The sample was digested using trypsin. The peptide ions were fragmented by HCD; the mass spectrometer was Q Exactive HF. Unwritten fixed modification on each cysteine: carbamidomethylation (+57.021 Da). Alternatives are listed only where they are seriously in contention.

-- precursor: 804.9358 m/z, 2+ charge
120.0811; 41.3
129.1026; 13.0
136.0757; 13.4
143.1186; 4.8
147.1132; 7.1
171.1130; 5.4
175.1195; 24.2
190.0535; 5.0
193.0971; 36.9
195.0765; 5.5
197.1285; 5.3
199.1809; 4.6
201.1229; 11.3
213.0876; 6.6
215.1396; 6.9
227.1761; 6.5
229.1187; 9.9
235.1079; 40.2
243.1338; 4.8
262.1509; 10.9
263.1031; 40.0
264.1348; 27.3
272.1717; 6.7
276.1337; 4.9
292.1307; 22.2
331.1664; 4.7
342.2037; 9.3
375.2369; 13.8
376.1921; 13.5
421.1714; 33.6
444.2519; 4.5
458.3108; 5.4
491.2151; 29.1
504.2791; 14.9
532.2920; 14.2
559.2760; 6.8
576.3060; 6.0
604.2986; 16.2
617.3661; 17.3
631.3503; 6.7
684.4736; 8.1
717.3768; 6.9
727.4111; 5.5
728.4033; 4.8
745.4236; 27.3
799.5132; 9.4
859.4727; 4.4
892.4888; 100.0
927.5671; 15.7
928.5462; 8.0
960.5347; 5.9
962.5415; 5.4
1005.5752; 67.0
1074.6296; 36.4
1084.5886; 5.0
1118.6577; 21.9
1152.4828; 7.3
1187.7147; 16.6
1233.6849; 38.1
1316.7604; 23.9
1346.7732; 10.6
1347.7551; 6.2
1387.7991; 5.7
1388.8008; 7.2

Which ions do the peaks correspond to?
120.0811: imm. F
175.1195: y1
199.1809: int. LL-28
201.1229: int. LS
215.1396: int. LE-28
227.1761: int. LL
229.1187: int. LD
235.1079: a2
243.1338: int. LE
262.1509: y2
263.1031: b2
276.1337: int. FQ
342.2037: int. LDL
375.2369: y3
376.1921: b3
491.2151: b4
504.2791: y4
576.3060: a5
604.2986: b5
617.3661: y5
717.3768: b6
727.4111: y6-18
728.4033: y6-17
745.4236: y6
892.4888: y7
1005.5752: y8
1118.6577: y9
1233.6849: y10
1346.7732: y11

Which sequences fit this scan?
DFLDLLFQLELSR (99%)

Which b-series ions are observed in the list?
b2, b3, b4, b5 and b6.

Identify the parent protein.
Ras GTPase-activating protein 4 (RASA4, O43374), residues 322 to 334; number of other genes with the same peptide: 1.

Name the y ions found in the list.
y1, y2, y3, y4, y5, y6, y7, y8, y9, y10 and y11.